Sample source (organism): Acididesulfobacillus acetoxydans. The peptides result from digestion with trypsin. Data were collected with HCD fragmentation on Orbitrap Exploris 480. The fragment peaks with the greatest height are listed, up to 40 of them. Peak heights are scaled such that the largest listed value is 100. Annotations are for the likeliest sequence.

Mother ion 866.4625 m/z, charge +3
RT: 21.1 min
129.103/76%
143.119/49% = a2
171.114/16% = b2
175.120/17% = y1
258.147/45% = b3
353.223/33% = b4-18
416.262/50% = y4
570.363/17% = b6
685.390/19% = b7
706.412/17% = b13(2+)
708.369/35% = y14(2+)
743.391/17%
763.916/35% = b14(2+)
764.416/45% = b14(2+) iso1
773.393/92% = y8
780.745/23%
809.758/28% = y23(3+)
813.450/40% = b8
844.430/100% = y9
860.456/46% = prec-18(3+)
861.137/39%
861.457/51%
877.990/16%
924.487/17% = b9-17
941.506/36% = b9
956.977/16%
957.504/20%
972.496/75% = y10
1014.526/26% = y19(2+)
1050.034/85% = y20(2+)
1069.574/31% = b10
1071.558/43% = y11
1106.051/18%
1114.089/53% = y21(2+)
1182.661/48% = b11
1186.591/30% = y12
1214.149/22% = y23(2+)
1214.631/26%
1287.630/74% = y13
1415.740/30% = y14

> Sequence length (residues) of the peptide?
Residues: 25.

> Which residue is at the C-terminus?
Arginine, written R.

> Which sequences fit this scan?
- GISLKADQQQIKTDVQAGNADAVAR 0.99